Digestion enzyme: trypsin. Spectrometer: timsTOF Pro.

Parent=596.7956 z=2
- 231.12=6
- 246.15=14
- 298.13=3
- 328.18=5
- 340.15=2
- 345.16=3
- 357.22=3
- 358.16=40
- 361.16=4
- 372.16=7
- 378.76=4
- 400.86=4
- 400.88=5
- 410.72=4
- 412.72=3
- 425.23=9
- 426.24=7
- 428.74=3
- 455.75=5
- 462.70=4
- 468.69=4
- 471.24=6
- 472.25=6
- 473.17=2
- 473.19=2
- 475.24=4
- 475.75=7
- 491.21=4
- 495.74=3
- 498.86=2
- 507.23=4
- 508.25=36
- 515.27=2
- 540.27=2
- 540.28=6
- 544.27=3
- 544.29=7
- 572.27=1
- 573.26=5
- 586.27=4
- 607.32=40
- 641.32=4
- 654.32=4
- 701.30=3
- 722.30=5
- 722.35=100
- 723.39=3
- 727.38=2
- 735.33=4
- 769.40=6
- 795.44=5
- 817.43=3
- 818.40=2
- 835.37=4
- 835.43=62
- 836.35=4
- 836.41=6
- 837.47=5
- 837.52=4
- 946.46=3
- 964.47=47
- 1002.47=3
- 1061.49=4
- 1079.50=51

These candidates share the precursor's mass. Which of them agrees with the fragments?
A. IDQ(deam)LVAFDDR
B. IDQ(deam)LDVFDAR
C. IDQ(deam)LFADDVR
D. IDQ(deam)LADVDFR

The answer is B, IDQ(deam)LDVFDAR. The matched b and y ions number 6 for A, 10 for B, 6 for C and 6 for D.

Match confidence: very high, 99%
Peak assignments:
y2	246.15
b3-18	340.15
b3	358.16
b4	471.24
DQ(deam)LD internal	473.19
y4	508.25
b5	586.27
y5	607.32
y6	722.35
y7-18	817.43
y7-17	818.40
y7	835.43
y8-18	946.46
y8	964.47
y9-18	1061.49
y9	1079.50